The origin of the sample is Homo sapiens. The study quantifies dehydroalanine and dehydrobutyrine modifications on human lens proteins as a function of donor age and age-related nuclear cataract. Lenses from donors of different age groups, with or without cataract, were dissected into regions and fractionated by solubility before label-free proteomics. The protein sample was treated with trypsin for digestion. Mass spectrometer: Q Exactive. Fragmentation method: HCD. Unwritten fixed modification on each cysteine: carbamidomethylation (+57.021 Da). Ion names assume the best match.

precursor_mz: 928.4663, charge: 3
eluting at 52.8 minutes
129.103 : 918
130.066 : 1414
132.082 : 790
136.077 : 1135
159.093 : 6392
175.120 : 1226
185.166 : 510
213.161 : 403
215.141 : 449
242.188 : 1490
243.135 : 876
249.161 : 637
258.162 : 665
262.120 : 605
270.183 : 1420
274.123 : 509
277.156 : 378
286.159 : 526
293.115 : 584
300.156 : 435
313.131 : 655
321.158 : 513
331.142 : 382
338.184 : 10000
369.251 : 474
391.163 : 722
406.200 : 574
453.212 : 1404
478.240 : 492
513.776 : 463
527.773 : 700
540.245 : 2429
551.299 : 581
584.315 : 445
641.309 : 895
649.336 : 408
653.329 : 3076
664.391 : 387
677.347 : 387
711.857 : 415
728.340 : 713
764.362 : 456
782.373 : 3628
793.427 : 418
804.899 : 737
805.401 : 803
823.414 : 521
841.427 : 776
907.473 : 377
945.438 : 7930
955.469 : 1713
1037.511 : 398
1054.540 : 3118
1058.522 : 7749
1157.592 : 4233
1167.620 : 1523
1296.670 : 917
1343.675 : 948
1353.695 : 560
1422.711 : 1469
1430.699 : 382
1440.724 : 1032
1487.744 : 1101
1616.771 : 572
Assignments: 175.12 (y1+), 338.18 (y2+), 453.21 (y3+), 540.25 (y4+), 653.33 (y5+), 782.37 (y6+), 945.44 (y7+), 1058.52 (y8+), 1157.59 (y9+), 1343.68 (y10+), 1430.70 (y11+), 1616.77 (y13+), 262.12 (b2+), 391.16 (b3+), 641.31 (b5+), 321.16 (b5++), 728.34 (b6+), 841.43 (b7+), 955.47 (b8+), 478.24 (b8++), 1054.54 (b9+), 527.77 (b9++), 1167.62 (b10+), 584.32 (b10++), 1296.67 (b11+), 1353.70 (b12+), 677.35 (b12++), 1440.72 (b13+), 764.36 (y6-H2O+), 823.41 (b7-H2O+), 1037.51 (b9-NH3+), 1422.71 (b13-H2O+), 711.86 (b13-H2O++), 804.90 (b14-H2O++), 185.17 (int(VL-CO)), 213.16 (int(VL)), 215.14 (int(EI-CO)), 243.14 (int(EI)), 249.16 (int(LY-CO)), 258.16 (int(WV-CO)), 274.12 (int(SW)), 277.16 (int(LY)), 286.16 (int(WV)), 293.12 (int(YE)), 300.16 (int(LEG)), 313.13 (int(GSW-H2O)), 331.14 (int(GSW)), 406.20 (int(LYE)), 136.08 (Imm-Y), 159.09 (Imm-W), 805.40 (b14-H2O++ isotope)
Candidate: FNEIHSLNVLEGSWVLYELSN(+0.98)YR (99%)
Calculated mass: 2782.3602 Da
Backbone bonds with an ion: 20 of 22
Species: Homo sapiens